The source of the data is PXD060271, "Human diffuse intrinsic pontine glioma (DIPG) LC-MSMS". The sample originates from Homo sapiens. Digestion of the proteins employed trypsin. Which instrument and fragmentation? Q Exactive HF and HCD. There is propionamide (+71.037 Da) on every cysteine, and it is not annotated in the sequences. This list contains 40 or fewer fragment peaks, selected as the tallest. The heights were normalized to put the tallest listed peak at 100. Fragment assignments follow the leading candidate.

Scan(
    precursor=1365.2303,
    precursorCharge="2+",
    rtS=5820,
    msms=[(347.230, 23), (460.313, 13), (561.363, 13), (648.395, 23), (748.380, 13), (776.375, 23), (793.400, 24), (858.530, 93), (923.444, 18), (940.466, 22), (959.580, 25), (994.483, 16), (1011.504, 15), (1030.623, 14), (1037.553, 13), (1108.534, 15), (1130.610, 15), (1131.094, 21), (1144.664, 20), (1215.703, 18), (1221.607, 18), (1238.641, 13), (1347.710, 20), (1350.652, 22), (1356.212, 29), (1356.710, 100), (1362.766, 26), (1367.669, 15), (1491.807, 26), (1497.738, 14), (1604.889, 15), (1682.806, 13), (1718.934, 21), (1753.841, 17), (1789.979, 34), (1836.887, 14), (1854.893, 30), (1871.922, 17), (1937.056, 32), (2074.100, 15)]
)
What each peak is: {"y3": 347.230, "y4": 460.313, "y5": 561.363, "y6": 648.395, "b6-NH3": 776.375, "b6": 793.400, "y8": 858.530, "b7-NH3": 923.444, "b7": 940.466, "y9": 959.580, "b8-NH3": 994.483, "b8": 1011.504, "y10": 1030.623, "y19(2+)": 1037.553, "b9-NH3": 1108.534, "y20(2+)": 1130.610, "y11": 1144.664, "y12": 1215.703, "b10-NH3": 1221.607, "b10": 1238.641, "b11-NH3": 1350.652, "prec-H2O(2+)": 1356.212, "prec-NH3(2+)": 1356.710, "y13": 1362.766, "b11": 1367.669, "y14": 1491.807, "b12-NH3": 1497.738, "y15": 1604.889, "b14-NH3": 1682.806, "y16": 1718.934, "b15-NH3": 1753.841, "y17": 1789.979, "b16-NH3": 1854.893, "b16": 1871.922, "y18": 1937.056, "y19": 2074.100}
Peptide candidates:
#1 QILDWHFANLEFANATPLSTLSLK (confidence 99%)
PTMs: none | Molecular formula: C127H193N31O36 | Matched intensity: 93% | Backbone bonds with an ion: 17 of 23 | Protein match: Lysine-specific histone demethylase 1A (KDM1A, O60341) | Location: 527-550 | Measured neutral mass: 2728.446 Da | Residues the ladder does not order: Q1-D4, P17-L18, S22-K24